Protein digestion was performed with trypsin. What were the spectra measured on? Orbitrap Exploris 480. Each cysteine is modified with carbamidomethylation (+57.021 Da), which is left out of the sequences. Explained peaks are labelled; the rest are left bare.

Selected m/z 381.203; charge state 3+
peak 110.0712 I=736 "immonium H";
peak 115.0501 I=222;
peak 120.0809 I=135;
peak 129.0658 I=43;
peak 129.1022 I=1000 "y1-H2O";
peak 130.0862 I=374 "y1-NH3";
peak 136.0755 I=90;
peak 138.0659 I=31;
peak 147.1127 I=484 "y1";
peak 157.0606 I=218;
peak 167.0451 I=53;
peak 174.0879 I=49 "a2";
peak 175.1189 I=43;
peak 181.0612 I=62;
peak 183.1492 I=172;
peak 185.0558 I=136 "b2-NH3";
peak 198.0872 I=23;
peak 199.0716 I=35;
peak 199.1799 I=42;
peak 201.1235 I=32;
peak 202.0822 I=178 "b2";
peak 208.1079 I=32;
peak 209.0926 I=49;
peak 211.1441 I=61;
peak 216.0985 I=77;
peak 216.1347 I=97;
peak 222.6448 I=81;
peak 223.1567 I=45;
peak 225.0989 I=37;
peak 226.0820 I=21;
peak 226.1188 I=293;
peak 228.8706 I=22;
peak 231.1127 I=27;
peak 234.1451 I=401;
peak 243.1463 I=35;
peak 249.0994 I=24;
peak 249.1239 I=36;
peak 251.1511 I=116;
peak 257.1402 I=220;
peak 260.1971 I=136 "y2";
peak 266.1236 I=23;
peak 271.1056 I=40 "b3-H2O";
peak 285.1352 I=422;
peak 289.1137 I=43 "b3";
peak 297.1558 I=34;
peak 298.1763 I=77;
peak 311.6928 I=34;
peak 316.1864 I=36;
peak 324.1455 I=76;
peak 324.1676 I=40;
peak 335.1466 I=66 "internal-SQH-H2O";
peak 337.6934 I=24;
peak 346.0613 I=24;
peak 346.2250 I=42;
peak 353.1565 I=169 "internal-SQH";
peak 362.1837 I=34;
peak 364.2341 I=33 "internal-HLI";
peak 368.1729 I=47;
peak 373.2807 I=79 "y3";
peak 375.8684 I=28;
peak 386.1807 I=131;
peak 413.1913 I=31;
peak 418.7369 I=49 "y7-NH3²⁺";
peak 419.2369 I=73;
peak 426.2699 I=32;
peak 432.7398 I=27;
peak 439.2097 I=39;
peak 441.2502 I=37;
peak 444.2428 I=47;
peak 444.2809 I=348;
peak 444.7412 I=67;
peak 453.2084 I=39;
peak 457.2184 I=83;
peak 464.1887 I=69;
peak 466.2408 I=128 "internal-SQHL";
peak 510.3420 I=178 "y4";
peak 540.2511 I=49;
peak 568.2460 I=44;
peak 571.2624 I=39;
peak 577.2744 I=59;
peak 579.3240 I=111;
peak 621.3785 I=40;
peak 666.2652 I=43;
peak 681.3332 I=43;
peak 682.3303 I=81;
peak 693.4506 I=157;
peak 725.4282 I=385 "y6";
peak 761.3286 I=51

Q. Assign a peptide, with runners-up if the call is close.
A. SNSQSQHLIK (prob. 99%)

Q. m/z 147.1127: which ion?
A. Peak at m/z 147.1127, assigned y1: the last residue (K), charge 1+.

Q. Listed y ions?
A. y1, y2, y3, y4 and y6.

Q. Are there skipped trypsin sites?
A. None.

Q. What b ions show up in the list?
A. b2 and b3.